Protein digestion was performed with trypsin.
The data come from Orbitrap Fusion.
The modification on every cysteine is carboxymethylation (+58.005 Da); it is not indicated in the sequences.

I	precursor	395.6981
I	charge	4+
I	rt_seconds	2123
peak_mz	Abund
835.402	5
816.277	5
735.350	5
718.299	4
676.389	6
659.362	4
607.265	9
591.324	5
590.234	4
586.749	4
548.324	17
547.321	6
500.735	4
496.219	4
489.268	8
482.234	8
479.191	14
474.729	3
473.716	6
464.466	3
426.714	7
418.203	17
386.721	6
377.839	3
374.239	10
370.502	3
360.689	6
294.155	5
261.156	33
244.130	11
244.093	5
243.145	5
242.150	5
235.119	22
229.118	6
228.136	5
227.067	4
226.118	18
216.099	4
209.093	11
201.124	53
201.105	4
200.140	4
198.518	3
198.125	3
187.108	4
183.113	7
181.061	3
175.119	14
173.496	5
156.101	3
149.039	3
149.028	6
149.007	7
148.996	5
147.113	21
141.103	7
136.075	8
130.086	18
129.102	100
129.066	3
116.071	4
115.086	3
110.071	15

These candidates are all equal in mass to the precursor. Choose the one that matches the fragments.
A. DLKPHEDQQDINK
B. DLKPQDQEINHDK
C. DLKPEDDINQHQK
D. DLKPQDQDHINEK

Answer: A

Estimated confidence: high
Ions assigned:
- 147.113: y1
- 261.156: y2
- 374.239: y3
- 489.268: y4
- 229.118: b2
- 591.324: b5
- 360.689: b6²⁺
- 835.402: b7
- 418.203: b7²⁺
- 482.234: b8²⁺
- 129.102: y1-H2O
- 130.086: y1-NH3
- 243.145: y2-H2O
- 244.130: y2-NH3
- 473.716: b8-NH3²⁺
- 201.124: a2
- 479.191: PHED internal
- 110.071: imm. H